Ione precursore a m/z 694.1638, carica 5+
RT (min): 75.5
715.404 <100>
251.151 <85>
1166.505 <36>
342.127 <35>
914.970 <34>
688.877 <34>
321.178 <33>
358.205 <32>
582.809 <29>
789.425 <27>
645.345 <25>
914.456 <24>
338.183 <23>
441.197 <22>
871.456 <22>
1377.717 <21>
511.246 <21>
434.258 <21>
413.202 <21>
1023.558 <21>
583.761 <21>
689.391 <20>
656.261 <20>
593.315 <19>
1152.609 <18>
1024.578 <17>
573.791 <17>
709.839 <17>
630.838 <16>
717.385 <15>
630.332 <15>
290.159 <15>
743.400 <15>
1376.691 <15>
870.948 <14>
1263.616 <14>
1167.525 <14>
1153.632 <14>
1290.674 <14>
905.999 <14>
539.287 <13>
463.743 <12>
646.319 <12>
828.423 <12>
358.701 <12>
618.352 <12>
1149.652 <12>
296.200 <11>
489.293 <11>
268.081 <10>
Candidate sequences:
1) NIAGDKIDLHSIVPIGQDPHEYEPLPEDVKK (60%)
Precursor neutral mass: 3465.783 Da
Fragment annotation: 338.183 (b4-H2O) | 358.205 (y6²⁺) | 441.197 (int PEDV) | 489.293 (y4) | 539.287 (b10²⁺) | 573.791 (b11-H2O²⁺) | 582.809 (b11²⁺) | 618.352 (y5) | 630.332 (b12-H2O²⁺) | 630.838 (b12-NH3²⁺) | 688.877 (b13²⁺) | 715.404 (y6) | 1376.691 (b25²⁺)

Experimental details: Species in the dataset: Streptococcus pneumoniae TIGR4 and Streptococcus pneumoniae D39. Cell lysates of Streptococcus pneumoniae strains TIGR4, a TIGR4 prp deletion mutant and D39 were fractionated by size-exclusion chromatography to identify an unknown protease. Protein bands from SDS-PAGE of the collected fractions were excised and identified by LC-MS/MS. Conditions of this sample: strain: TIGR4; genotype: wild type; material: cell lysate; extract: size-exclusion fractions 4-5, >10 kDa, SDS-PAGE band. Proteins were subjected to digestion with trypsin. The mass spectrometer was Q Exactive HF.